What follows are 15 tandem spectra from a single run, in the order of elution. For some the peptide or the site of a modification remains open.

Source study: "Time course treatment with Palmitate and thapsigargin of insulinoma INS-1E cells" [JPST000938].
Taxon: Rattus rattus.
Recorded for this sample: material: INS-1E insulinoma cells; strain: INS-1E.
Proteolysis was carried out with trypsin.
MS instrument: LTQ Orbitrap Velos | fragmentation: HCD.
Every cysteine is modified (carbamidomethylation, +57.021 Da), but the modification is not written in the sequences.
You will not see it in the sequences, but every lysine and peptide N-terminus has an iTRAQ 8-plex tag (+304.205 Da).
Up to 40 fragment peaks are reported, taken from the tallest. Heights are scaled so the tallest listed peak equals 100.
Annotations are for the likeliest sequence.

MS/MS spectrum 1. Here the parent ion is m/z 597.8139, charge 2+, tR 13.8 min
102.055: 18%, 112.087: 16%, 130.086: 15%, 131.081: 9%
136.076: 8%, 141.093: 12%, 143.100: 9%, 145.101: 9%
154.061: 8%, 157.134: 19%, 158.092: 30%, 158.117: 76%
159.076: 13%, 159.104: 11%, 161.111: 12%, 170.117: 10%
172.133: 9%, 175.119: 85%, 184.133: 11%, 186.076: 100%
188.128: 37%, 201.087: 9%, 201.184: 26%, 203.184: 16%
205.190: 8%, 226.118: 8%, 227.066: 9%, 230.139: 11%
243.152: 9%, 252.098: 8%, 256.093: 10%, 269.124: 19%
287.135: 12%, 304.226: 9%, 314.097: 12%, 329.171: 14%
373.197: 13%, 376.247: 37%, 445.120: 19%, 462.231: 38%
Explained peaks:
175.119	y1
462.231	y4
376.247	b1
158.092	y1-NH3
287.135	y2-NH3
102.055	immonium E
112.087	immonium R-NH3
Putative peptide: AIEDSAER
Match confidence: strong, 90%
Not ruled out: none

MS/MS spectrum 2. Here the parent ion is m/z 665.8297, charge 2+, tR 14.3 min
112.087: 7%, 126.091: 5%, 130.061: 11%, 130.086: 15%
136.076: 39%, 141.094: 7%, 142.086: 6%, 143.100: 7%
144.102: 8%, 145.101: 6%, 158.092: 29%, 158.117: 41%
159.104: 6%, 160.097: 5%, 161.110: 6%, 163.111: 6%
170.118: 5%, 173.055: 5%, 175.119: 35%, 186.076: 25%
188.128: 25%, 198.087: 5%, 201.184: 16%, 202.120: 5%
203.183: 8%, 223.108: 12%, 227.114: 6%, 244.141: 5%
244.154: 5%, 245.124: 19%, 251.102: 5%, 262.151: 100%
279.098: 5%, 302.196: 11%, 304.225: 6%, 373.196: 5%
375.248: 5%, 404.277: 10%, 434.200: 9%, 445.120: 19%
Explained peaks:
175.119	y1
262.151	y2
434.200	y4
404.277	b1
158.092	y1-NH3
244.141	y2-H2O
245.124	y2-NH3
173.055	internal DG
223.108	internal SY-CO
251.102	internal SY
279.098	internal YD
112.087	immonium R-NH3
136.076	immonium Y
Putative peptide: VAGSYDGDSR
Match confidence: strong, 90%
Not ruled out: none

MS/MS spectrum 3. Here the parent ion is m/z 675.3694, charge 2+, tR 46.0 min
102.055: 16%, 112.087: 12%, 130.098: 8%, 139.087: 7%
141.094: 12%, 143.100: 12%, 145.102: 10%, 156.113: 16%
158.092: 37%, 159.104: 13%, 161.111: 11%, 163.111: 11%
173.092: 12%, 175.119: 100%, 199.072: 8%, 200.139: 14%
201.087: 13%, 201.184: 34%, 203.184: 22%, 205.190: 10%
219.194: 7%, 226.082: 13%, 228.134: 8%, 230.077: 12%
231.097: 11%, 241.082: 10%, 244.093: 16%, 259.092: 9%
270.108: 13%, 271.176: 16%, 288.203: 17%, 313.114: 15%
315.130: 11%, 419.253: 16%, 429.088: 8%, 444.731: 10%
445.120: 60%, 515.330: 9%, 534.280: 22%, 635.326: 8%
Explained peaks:
175.119	y1
288.203	y2
515.330	y4
419.253	b1
534.280	b2
635.326	b3
158.092	y1-NH3
271.176	y2-NH3
315.130	internal AEN
102.055	immonium E
112.087	immonium R-NH3
Putative peptide: NDTAENLLR
Match confidence: very strong, 99%
Not ruled out: none

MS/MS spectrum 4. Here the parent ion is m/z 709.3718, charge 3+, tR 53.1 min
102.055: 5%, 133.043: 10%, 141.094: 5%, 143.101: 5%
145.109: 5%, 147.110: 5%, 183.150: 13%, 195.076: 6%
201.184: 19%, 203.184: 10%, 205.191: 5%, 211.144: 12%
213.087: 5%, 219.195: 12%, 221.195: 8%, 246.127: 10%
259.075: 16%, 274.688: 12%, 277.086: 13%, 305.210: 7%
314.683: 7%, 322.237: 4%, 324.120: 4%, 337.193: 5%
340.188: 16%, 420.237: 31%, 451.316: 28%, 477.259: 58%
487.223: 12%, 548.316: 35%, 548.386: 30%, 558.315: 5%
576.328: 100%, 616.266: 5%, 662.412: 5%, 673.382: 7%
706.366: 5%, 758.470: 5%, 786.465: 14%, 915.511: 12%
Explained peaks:
451.316	y1
274.688	y2(2+)
662.412	y3
420.237	b1
477.259	b2
576.328	b3
673.382	b4
786.465	b5
915.511	b6
758.470	y4-NH3
558.315	b3-H2O
183.150	internal PL-CO
211.144	internal PL
259.075	internal EM(+15.99)-H2O
277.086	internal EM(+15.99)
340.188	internal PLE
487.223	internal PLEM(+15.99)
616.266	internal PLEM(+15.99)E
102.055	immonium E
133.043	immonium C(cam)
305.210	intact tag
Putative peptide: DGVPLEM(+15.99)ECINPK
Match confidence: very strong, 99%
Not ruled out: none

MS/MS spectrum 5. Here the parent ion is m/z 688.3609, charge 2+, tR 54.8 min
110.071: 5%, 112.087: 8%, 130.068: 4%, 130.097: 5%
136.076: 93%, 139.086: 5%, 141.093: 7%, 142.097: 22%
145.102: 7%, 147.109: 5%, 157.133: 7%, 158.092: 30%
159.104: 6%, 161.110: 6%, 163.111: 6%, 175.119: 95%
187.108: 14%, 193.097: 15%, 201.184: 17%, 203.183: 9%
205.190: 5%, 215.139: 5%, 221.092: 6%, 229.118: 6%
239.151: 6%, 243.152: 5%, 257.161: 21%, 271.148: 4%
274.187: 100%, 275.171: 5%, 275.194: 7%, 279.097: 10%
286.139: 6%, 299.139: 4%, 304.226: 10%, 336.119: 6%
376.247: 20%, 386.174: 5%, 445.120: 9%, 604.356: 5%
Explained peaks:
175.119	y1
274.187	y2
376.247	b1
604.356	b3
158.092	y1-NH3
257.161	y2-NH3
193.097	internal GY-CO
221.092	internal GY
229.118	internal LD
279.097	internal YD
286.139	internal LDG
336.119	internal DGY
112.087	immonium R-NH3
136.076	immonium Y
275.194	y2 isotope
Putative peptide: ALDGYYDVR
Match confidence: very strong, 99%
Not ruled out: none

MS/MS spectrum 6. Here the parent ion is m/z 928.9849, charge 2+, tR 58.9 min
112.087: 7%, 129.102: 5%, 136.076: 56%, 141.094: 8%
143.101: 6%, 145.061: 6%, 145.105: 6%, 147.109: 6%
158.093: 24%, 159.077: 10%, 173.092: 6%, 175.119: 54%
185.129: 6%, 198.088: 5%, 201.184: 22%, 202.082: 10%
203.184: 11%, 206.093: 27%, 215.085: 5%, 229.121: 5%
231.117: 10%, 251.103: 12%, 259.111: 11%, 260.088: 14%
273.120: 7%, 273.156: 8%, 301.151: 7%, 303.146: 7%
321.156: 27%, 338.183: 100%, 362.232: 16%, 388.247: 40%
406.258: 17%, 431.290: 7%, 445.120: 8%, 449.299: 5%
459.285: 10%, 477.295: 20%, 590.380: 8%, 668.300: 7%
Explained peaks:
175.119	y1
338.183	y2
668.300	y6
406.258	b1
477.295	b2
590.380	b3
158.093	y1-NH3
321.156	y2-NH3
459.285	b2-H2O
449.299	a2
145.061	internal SG
159.077	internal AS
185.129	internal AL
202.082	internal SGG
229.121	internal LD
260.088	internal SGD
273.120	internal ASGG
301.151	internal SGGV
112.087	immonium R-NH3
136.076	immonium Y
Putative peptide: TALASGGVLDASGDYR
Match confidence: strong, 90%
Not ruled out: none

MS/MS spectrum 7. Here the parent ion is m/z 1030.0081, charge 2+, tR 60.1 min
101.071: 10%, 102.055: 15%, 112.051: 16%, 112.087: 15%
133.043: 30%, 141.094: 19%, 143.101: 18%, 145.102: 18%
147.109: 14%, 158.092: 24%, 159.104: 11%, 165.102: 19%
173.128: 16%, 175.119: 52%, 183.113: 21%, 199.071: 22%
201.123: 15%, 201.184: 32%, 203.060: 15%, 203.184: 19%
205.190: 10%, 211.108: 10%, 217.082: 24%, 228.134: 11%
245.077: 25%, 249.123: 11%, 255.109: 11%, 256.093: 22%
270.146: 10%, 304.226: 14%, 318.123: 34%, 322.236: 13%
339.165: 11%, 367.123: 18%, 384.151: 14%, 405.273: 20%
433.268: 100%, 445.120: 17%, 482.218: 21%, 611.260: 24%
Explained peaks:
175.119	y1
482.218	y3
611.260	y4
433.268	b1
158.092	y1-NH3
318.123	y2-NH3
405.273	a1
101.071	immonium Q
102.055	immonium E
112.087	immonium R-NH3
133.043	immonium C(cam)
Putative peptide: QVQGSEISSIDEFCR
Match confidence: strong, 90%
Not ruled out: none

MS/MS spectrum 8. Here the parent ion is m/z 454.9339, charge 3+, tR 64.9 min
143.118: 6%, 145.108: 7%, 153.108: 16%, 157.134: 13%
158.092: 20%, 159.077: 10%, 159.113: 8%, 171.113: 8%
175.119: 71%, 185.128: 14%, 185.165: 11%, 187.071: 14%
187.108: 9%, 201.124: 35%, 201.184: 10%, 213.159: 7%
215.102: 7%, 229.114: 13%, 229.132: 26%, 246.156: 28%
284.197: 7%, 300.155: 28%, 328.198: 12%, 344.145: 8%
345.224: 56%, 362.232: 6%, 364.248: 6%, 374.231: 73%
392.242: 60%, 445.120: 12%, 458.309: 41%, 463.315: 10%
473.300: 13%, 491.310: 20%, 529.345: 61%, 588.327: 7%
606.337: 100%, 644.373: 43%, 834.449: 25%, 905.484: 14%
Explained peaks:
175.119	y1
246.156	y2
345.224	y3
458.309	y4
529.345	y5
644.373	y6
392.242	b1
491.310	b2
606.337	b3
834.449	b5
905.484	b6
158.092	y1-NH3
229.132	y2-NH3
328.198	y3-NH3
473.300	b2-H2O
588.327	b3-H2O
364.248	a1
463.315	a2
143.118	internal VA-CO
157.134	internal AL-CO
159.077	internal DA-CO
171.113	internal VA
185.128	internal AL
185.165	internal LV-CO
187.071	internal DA
187.108	internal VD-CO
201.124	internal DL-CO
213.159	internal LV
215.102	internal VD
229.114	internal DL
284.197	internal ALV
300.155	internal LDA
344.145	internal DLD
Putative peptide: SVDLDALVAR
Match confidence: very strong, 99%
Not ruled out: none

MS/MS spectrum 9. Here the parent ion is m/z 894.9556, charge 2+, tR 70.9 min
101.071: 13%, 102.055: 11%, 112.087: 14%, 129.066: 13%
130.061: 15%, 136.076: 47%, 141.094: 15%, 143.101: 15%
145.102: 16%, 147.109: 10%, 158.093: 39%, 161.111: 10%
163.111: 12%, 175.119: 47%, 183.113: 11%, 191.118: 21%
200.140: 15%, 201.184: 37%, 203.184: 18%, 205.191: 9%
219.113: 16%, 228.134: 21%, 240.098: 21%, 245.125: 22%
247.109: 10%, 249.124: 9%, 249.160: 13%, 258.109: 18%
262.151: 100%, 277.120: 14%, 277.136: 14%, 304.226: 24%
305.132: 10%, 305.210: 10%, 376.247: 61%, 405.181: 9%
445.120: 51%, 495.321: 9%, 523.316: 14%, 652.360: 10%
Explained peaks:
175.119	y1
262.151	y2
376.247	b1
523.316	b2
652.360	b3
158.093	y1-NH3
245.125	y2-NH3
495.321	a2
200.140	internal LN-CO
228.134	internal LN
240.098	internal EQ-H2O
249.124	internal FE-CO
258.109	internal EQ
277.120	internal FE
405.181	internal FEQ
101.071	immonium Q
102.055	immonium E
112.087	immonium R-NH3
136.076	immonium Y
305.210	intact tag
Putative peptide: AFEQYLNLEDSR
Match confidence: strong, 90%
Not ruled out: none

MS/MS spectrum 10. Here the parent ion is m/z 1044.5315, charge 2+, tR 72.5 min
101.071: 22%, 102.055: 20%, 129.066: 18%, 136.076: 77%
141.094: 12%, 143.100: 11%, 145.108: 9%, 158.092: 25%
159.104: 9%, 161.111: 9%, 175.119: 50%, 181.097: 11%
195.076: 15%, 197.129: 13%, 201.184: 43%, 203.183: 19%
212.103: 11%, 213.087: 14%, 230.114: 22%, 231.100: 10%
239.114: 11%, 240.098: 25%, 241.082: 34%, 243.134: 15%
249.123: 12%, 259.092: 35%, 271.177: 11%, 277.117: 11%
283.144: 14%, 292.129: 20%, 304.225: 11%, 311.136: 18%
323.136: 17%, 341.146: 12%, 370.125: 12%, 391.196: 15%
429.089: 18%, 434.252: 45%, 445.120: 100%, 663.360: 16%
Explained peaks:
175.119	y1
434.252	b1
663.360	b3
158.092	y1-NH3
271.177	y2-NH3
101.071	immonium Q
102.055	immonium E
136.076	immonium Y
Putative peptide: ETQLEEEFYQQALR
Match confidence: weak, 60%
Not ruled out: none

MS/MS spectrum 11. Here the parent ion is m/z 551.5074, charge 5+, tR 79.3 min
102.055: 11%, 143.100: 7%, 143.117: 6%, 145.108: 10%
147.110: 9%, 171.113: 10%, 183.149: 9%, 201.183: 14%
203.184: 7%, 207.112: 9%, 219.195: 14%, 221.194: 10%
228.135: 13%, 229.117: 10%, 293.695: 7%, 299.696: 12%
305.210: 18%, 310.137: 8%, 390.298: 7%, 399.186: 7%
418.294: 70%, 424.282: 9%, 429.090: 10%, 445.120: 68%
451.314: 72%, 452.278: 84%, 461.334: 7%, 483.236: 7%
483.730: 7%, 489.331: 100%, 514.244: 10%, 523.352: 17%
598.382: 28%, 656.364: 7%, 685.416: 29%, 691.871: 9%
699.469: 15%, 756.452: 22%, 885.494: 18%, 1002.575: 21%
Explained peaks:
451.314	y1
598.382	y2
299.696	y2(2+)
685.416	y3
756.452	y4
885.494	y5
418.294	b1
489.331	b2
699.469	b4
1002.575	b7
390.298	a1
461.334	a2
143.117	internal AV-CO
171.113	internal AV
228.135	internal AVG
229.117	internal VE
399.186	internal PTEA
514.244	internal PITSD
102.055	immonium E
305.210	intact tag
Putative peptide: LAPITSDPTEAAAVGAVEASFK
Match confidence: strong, 90%
Not ruled out: none

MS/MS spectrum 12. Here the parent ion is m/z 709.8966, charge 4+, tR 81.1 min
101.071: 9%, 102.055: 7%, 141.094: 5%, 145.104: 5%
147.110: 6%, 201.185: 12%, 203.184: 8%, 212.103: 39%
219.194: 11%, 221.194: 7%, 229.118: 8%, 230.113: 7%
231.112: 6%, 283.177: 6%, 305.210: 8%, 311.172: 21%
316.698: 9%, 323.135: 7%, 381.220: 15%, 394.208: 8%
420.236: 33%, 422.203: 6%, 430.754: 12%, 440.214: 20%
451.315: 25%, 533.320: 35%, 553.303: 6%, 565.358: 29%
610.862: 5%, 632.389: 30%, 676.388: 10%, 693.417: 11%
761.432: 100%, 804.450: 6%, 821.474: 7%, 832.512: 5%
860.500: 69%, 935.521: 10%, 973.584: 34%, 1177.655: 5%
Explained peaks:
451.315	y1
565.358	y2
693.417	y3
821.474	y4
935.521	y5
420.236	b1
533.320	b2
632.389	b3
761.432	b4
860.500	b5
973.584	b6
676.388	y3-NH3
804.450	y4-NH3
832.512	a5
212.103	internal PN
229.118	internal VE
230.113	internal TQ
311.172	internal PNV
440.214	internal PNVE
553.303	internal PNVEL
101.071	immonium Q
102.055	immonium E
305.210	intact tag
Putative peptide: DIVEVLFTQPNVELNQQNK
Match confidence: very strong, 99%
Not ruled out: none

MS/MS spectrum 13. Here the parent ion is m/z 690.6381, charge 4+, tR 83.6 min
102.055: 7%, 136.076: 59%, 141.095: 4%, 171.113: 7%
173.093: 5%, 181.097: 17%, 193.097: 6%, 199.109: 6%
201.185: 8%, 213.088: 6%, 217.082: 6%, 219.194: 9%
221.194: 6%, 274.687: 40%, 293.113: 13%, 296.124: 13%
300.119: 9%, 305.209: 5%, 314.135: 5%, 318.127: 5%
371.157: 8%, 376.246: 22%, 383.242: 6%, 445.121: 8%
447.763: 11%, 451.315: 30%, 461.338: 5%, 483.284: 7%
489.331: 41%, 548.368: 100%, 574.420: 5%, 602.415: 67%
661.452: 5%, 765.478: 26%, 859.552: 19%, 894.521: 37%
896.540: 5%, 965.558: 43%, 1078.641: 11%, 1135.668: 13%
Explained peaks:
451.315	y1
548.368	y2
274.687	y2(2+)
661.452	y3
859.552	y5
376.246	b1
489.331	b2
602.415	b3
765.478	b4
894.521	b5
965.558	b6
1078.641	b7
1135.668	b8
461.338	a2
574.420	a3
171.113	internal IG
173.093	internal TA
181.097	internal PT-H2O
199.109	internal PT
213.088	internal DP
217.082	internal SE
293.113	internal YE
296.124	internal DPT-H2O
300.119	internal SET-H2O
314.135	internal DPT
318.127	internal SET
102.055	immonium E
136.076	immonium Y
305.209	intact tag
Putative peptide: ALLYEAIGYSETAVDPTLPK
Match confidence: very strong, 99%
Not ruled out: none

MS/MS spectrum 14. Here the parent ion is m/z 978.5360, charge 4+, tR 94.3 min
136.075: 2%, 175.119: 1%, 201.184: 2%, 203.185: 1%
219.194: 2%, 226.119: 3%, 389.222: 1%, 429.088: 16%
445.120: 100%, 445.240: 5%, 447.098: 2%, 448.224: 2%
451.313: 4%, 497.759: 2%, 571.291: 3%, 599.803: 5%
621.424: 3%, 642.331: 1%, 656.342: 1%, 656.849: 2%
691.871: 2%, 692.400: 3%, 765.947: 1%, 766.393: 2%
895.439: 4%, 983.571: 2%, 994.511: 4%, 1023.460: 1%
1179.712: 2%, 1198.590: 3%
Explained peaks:
451.313	y1
621.424	y3
983.571	y7
1179.712	y9
766.393	b4
895.439	b5
994.511	b6
1198.590	b8
136.075	immonium Y
Putative peptide: DAFQEVFGLAVVVGEAGQSNIAPQPVGYAAGLK
Match confidence: strong, 90%
Not ruled out: none

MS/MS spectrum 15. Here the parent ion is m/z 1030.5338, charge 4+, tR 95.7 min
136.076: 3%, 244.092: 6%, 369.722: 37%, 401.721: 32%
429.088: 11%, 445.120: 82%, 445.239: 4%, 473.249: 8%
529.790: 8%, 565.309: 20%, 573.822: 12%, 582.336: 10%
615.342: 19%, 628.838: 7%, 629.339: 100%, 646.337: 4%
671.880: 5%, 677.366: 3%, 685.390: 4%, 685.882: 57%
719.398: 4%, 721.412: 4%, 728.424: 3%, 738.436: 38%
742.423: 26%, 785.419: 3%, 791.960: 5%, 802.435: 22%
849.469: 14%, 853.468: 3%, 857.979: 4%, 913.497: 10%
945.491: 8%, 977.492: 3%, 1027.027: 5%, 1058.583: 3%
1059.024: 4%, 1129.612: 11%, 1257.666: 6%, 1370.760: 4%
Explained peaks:
802.435	y7
401.721	y7(2+)
719.398	b3
945.491	b5
473.249	b5(2+)
1058.583	b6
529.790	b6(2+)
1129.612	b7
565.309	b7(2+)
1257.666	b8
629.339	b8(2+)
1370.760	b9
685.882	b9(2+)
742.423	b10(2+)
791.960	b11(2+)
849.469	b12(2+)
913.497	b13(2+)
738.436	y7-CH4SO
369.722	y7-CH4SO(2+)
853.468	y8-CH4SO
677.366	b9-NH3(2+)
244.092	internal DQ
136.076	immonium Y
Putative peptide: EREPELAQLLVDQIYENAM(+15.99)IAAGLVDDPRAM(+15.99)VGR
Match confidence: strong, 90%
Not ruled out: none